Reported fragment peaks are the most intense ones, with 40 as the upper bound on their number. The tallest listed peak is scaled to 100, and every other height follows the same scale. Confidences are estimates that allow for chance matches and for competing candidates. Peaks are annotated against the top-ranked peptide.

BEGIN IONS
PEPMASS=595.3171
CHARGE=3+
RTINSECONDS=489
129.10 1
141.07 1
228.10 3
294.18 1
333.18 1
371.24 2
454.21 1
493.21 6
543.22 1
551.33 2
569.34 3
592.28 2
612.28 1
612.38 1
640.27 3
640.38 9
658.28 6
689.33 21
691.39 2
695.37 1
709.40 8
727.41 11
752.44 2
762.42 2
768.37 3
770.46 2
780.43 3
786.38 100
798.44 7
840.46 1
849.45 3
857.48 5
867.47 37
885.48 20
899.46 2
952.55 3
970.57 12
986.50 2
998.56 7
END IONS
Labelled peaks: 129.10 y1-H2O, 294.18 int PPV, 333.18 y3, 371.24 b3, 454.21 int PPVC(+57.02), 493.21 y4, 543.22 int PVC(+57.02)GE, 551.33 b5-H2O, 569.34 b5, 592.28 y5, 612.38 a6, 640.27 int PPVC(+57.02)GE, 640.38 b6, 689.33 y6, 709.40 b7-H2O, 727.41 b7, 768.37 y7-H2O, 780.43 b8-H2O, 786.38 y7, 798.44 b8, 857.48 a9, 867.47 b9-H2O, 885.48 b9, 899.46 y8, 970.57 a10, 986.50 y9, 998.56 b10
First choice: TRLPTASASLPPVC(+57.02)GEK
Posterior probability: 99%
Modifications: carbamidomethylation on C14 | Precursor mass error: -0.2 ppm | Share of listed intensity explained: 91% | Cleavages seen: 11 of 16 | Neutral mass: 1782.929 Da | Order taken from the database: T1-L3, P4-T5, G15-K17

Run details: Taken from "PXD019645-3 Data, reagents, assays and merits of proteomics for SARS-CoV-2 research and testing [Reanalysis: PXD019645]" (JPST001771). Experimental condition: material: cells. Cleavage enzyme: trypsin. The spectra were recorded on Orbitrap Fusion Lumos.